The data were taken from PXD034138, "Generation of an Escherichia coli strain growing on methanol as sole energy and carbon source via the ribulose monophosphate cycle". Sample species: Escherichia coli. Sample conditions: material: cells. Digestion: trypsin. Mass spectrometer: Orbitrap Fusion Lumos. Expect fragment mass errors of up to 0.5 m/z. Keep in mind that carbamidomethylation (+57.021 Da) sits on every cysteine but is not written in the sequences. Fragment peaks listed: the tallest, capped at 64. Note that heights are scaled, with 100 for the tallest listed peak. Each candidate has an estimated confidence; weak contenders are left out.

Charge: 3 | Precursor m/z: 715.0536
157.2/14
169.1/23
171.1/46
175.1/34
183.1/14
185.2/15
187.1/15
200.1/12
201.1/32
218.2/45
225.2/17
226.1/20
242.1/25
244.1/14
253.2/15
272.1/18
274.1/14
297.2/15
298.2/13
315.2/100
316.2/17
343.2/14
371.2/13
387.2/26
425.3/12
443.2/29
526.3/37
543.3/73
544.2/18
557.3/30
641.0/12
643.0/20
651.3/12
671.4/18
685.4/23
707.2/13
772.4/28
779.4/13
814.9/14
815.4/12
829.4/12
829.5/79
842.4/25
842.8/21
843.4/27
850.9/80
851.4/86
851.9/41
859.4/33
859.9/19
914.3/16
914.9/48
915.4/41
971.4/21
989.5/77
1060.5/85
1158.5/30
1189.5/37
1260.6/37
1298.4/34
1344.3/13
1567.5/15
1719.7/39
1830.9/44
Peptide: RLTGDQTAALRDSLSDKPAK
Reliability: 0.99
Modifications: none; Molecular formula: C89H155N29O32; Calculated monoisotopic mass: 2142.1393 Da; Precursor error: -0.2 ppm; Share of listed intensity explained: 42%; Backbone bonds with an ion: 10 of 19; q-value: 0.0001; Order not fixed by the main ion series: R1-T3, G4-D5, L10-D12, S13-D16, A19-K20
Ions assigned: [(315.2, "y3"), (851.4, "b16^2+"), (543.3, "b5"), (914.9, "b17^2+"), (218.2, "y2"), (526.3, "b5-NH3"), (1298.4, "b12"), (201.1, "y2-NH3"), (443.2, "y4"), (772.4, "b7"), (843.4, "b8"), (387.2, "b7^2+"), (242.1, "a2"), (842.4, "b16-NH3^2+ or b16-H2O^2+"), (671.4, "b6"), (272.1, "b5^2+"), (544.2, "b5 isotope"), (914.3, "b9"), (297.2, "y3-H2O"), (253.2, "b2-NH3"), (343.2, "a3"), (371.2, "b3"), (651.3, "y12^2+"), (815.4, "a8"), (200.1, "y2-H2O"), (425.3, "y4-H2O"), (641.0, "b12-H2O^2+")]